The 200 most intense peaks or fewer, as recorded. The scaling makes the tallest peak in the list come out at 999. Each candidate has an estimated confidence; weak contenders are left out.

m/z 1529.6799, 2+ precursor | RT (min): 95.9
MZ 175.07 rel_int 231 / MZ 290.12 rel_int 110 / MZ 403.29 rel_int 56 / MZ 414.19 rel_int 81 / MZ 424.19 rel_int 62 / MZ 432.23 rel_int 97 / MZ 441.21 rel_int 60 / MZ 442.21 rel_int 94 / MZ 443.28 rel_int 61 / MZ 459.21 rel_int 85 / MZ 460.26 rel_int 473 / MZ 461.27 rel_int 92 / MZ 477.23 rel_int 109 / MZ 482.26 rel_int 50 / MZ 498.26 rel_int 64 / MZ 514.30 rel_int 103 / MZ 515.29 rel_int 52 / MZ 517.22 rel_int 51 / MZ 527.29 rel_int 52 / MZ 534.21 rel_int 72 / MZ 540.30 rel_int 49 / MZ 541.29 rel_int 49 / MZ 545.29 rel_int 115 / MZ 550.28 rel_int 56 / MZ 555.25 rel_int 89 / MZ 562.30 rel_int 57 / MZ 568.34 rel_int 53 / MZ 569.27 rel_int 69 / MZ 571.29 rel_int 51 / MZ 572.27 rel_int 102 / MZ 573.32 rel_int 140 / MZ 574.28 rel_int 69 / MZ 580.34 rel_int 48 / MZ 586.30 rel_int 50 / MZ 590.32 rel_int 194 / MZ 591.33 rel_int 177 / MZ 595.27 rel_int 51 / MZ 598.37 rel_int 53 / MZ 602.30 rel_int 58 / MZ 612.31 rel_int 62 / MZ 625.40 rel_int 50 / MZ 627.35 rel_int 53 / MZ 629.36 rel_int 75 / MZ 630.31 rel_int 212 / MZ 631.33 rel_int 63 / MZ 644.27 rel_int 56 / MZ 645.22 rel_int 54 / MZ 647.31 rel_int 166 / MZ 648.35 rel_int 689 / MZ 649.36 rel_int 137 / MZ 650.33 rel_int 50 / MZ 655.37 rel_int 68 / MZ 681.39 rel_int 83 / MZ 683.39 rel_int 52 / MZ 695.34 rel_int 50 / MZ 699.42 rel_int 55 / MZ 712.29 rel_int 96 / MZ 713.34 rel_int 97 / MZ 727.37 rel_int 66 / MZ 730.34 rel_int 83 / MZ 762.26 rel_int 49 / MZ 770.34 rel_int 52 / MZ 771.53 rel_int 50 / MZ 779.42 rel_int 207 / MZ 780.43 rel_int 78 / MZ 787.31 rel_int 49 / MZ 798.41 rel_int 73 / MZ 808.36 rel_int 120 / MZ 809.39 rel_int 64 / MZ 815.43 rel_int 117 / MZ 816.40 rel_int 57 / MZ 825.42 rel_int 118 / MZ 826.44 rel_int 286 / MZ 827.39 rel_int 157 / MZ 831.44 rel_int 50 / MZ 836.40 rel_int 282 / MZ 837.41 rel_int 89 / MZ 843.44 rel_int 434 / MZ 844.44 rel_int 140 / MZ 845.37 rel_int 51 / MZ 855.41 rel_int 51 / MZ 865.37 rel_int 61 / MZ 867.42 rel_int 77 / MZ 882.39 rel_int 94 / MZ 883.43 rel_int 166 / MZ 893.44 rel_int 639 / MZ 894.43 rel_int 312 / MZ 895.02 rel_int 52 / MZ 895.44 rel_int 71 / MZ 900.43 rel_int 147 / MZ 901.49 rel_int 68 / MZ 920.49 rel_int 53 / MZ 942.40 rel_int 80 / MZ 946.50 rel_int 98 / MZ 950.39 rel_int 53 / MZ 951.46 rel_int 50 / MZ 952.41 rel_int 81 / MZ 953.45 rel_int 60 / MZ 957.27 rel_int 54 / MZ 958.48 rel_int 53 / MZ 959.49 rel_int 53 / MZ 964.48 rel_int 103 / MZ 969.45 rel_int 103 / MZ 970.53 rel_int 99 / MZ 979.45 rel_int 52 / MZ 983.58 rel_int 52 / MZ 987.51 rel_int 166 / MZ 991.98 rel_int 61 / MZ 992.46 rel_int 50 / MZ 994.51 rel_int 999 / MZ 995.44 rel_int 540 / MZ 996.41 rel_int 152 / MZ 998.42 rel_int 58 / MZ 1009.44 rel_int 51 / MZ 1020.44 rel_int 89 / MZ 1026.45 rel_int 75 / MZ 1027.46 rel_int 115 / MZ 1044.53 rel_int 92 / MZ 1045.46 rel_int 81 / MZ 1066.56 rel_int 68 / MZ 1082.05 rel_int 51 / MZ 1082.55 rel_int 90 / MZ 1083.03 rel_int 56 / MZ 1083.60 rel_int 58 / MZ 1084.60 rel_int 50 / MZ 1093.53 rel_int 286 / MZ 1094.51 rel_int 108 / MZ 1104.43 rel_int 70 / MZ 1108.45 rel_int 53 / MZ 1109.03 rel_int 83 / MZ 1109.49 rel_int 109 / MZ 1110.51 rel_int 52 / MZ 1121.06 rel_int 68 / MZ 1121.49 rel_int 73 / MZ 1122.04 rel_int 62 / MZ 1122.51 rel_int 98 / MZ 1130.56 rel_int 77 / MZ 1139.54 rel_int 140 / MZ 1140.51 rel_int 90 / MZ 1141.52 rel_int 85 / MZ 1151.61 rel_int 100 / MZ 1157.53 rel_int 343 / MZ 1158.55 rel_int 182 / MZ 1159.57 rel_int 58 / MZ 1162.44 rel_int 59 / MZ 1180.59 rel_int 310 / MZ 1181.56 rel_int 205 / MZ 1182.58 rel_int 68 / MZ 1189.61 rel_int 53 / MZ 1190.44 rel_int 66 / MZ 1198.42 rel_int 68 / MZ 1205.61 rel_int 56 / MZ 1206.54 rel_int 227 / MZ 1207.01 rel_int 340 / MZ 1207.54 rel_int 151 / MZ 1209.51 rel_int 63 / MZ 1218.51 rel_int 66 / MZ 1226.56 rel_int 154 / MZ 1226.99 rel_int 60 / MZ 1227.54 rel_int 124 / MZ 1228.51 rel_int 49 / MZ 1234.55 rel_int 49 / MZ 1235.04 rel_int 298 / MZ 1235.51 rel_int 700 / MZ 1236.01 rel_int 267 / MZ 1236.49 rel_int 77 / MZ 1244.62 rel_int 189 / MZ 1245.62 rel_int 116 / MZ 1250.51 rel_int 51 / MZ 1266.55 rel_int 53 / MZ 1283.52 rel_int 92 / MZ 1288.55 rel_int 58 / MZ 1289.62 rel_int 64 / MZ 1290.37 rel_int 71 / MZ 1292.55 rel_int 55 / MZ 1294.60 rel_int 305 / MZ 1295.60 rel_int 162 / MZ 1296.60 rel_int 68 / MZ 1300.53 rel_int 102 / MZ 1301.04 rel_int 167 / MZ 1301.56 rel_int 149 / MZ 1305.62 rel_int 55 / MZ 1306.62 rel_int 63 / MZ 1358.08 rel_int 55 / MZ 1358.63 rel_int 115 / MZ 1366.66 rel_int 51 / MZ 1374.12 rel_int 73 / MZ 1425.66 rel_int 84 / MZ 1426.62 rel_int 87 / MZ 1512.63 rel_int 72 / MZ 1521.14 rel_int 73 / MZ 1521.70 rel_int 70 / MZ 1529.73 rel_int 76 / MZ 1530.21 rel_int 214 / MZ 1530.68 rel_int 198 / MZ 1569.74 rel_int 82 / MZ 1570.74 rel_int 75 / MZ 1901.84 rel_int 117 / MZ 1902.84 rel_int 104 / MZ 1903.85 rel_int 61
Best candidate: IGSSNMGPVGSGISGGMGSMNSVTGGMGMGLDR
Estimated probability: 0.99
Also possible: none close
Elemental formula: C120H204N38O45S5
Error: +0.2 ppm
Bond coverage: 27 of 32
Source protein: Myelin expression factor 2 (MYEF2, Q9P2K5)
Observed mass: 3057.345 Da
Fragment ions: y10 at 994.51; y27^2+ at 1235.51; y6 at 648.35; y9 at 893.44; y10 isotope at 995.44; y4 at 460.26; b9 at 843.44; b13 at 1157.53; y26^2+ at 1207.01; y9 isotope at 894.43; y12 at 1180.59; y13 at 1294.60; b9-NH3 at 826.44; y11 at 1093.53; y8 at 836.40; y1 at 175.07; b7-NH3 or y6-H2O at 630.31; y7 at 779.42; y12 isotope at 1181.56; b6 at 590.32; b14 at 1244.62; b13 isotope at 1158.55; y5 at 591.33; b7 at 647.31; b11 at 987.51; b10-NH3 at 883.43; y13 isotope at 1295.60; b9-NH3 isotope at 827.39; b15 at 1301.56; b10 at 900.43; b13-H2O at 1139.54; y5-H2O or b6-NH3 at 573.32; b9 isotope at 844.44; y6 isotope at 649.36; b9-H2O at 825.42; a9 at 815.43; y20 at 1901.84; b14 isotope at 1245.62; b12-NH3 at 1027.46; b16 at 1358.63; y2 at 290.12; y11 isotope at 1094.51; y20 isotope at 1902.84; b11-H2O at 969.45; b6-H2O at 572.27; b5-NH3 at 442.21; b10-H2O at 882.39; y4 isotope at 461.27; b12 at 1044.53; y8 isotope at 837.41; y14 isotope at 1426.62; b5 at 459.21; y14 at 1425.66; y16 at 1569.74; y7 isotope at 780.43; y16 isotope at 1570.74; b7-H2O at 629.36; b12-H2O at 1026.45; y15 at 1512.63; b10 isotope at 901.49; b8-NH3 at 727.37; b5-H2O at 441.21; a6 at 562.30; y3 at 403.29

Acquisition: The specimen is from Homo sapiens. Digestion: trypsin. Instrument and fragmentation method: Orbitrap Fusion Lumos, HCD. MS2 resolution: low (0.5 m/z tolerance).